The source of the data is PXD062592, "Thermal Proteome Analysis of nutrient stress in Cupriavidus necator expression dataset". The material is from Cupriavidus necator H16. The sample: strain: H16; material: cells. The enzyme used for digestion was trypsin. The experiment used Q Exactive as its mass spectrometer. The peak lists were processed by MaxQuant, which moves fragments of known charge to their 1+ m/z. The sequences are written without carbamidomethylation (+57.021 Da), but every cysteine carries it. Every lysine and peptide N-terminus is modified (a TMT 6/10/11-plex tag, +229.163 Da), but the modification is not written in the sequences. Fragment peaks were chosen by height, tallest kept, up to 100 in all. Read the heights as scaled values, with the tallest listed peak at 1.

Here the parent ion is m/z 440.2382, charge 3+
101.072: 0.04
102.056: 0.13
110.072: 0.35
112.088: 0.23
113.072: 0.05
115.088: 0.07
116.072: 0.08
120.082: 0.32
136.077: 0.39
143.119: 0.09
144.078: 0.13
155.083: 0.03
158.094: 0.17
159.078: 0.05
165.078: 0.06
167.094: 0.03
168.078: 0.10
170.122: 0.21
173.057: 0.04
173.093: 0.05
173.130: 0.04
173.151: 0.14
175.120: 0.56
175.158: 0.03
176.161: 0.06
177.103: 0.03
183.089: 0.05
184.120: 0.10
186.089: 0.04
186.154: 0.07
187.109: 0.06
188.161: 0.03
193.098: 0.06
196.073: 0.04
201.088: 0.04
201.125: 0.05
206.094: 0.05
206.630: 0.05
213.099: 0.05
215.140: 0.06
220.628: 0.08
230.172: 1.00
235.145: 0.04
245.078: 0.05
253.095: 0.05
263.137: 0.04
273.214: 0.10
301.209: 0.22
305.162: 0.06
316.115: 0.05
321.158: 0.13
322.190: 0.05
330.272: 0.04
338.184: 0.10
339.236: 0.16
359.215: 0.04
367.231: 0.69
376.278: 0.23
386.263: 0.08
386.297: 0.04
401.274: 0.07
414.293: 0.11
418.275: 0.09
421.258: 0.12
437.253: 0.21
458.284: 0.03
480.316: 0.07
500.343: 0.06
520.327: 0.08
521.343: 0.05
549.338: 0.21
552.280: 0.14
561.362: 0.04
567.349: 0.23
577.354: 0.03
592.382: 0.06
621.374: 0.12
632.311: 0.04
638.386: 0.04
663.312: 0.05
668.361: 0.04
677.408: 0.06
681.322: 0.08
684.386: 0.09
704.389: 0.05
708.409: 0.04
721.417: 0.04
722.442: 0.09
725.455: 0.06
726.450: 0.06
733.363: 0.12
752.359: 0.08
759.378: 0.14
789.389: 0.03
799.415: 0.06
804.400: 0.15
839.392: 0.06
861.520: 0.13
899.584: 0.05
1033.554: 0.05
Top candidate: HLSAEDVYR
Probability correct: 0.99
Modified residues: only the fixed ones
Chemical formula: C55[13C]4H92N15[15N]O18
Bond coverage: 8 of 8
Protein match: Ferric uptake regulation protein (fur, Q0K502)
Position in protein: 42-50
Species: Cupriavidus necator
Observed mass: 1317.693 Da
Labelled peaks:
175.120 → y1
338.184 → y2
437.253 → y3
552.280 → y4
681.322 → y5
752.359 → y6
839.392 → y7
367.231 → b1
184.120 → b1(2+)
480.316 → b2
567.349 → b3
638.386 → b4
158.094 → y1-17
321.158 → y2-17
663.312 → y5-18
549.338 → b3-18
339.236 → a1
316.115 → AED internal
102.056 → E immonium
110.072 → H immonium
112.088 → R-17 immonium
136.077 → Y immonium
230.172 → tag ion